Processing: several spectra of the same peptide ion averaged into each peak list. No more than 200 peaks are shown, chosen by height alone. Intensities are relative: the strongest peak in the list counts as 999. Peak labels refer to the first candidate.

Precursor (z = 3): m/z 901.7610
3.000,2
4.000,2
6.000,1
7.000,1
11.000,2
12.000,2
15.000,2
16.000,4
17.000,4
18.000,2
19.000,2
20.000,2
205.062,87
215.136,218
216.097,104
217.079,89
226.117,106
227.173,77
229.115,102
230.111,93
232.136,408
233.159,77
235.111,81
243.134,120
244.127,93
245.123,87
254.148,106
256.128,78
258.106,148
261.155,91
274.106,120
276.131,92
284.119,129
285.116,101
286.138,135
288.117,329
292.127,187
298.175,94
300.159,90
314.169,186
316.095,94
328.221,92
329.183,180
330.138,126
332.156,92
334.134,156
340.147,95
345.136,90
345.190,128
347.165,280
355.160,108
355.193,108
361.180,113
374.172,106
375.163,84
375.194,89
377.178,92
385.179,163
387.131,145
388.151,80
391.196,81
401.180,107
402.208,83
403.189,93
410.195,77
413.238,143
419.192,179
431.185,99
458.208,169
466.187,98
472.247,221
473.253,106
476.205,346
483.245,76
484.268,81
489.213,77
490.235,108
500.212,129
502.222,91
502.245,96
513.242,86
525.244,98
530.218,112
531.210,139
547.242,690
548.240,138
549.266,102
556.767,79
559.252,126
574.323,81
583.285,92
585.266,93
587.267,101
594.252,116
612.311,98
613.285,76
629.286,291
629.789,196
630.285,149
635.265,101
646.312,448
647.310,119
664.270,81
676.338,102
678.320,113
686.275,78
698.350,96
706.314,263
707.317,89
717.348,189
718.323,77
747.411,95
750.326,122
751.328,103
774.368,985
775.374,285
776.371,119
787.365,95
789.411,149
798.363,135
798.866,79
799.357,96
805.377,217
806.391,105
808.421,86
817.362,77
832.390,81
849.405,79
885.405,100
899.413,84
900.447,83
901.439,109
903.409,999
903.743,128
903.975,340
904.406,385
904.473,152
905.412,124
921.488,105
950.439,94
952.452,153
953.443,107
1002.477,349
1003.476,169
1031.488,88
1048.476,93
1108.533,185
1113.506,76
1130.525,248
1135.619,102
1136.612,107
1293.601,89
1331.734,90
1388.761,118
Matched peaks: 232.136 y2 +GR, 347.165 y3 +D, 476.205 y4 +E, 547.242 y5 +A, 646.312 y6 +V, 717.348 y7 +A, 774.368 y8 +G, 903.409 y9 +E, 1002.477 y10 +V, 1130.525 y11 +Q, 1293.601 y12 +Y, 798.363 y16++, 334.134 b3 +ADF, 431.185 b4 +P, 502.222 b5 +A, 559.252 b6 +G, 706.314 b7 +F, 805.377 b8 +V, 952.452 b9 +F, 1108.533 b11 +GV, 330.138 y3-NH3, 530.218 y5-NH3, 629.286 y6-NH3, 885.405 y9-H2O, 1113.506 y11-NH3, 556.767 y11-H2O++, 787.365 b8-H2O, 403.189 a4, 678.320 a7, 226.117 int. PAG, 229.115 int. VE, 244.127 int. VGS, 245.123 int. FP, 258.106 int. EGA, 276.131 int. AGF, 286.138 int. VEG, 292.127 int. YQ, 361.180 int. FGVG, 375.194 int. AGFV, 391.196 int. YQV, 472.247 int. PAGFV, 473.253 int. PAGFV 13C, 548.240 y5 13C, 630.285 y6-NH3 13C, 647.310 y6 13C, 707.317 b7 13C, 775.374 y8 13C, 776.371 y8 13C2, 798.866 y16++ 13C, 799.357 y16++ 13C2, 806.391 b8 13C, 904.406 y9 13C, 905.412 y9 13C2, 953.443 b9 13C, 1003.476 y10 13C
Suggested sequence: ADFPAGFVFGVGSSAYQVEGAVAEDGR
Estimated confidence: confident, 99%
Modifications: none
Theoretical neutral mass: 2702.2613 Da
Intensity explained: 53%
Bonds covered: 19 of 26
Order not shown by the fragments: A1-F3, G10-V11, G12-A15, G26-R27

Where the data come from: Material from Zea mays was analysed. Peptides were fragmented with CID.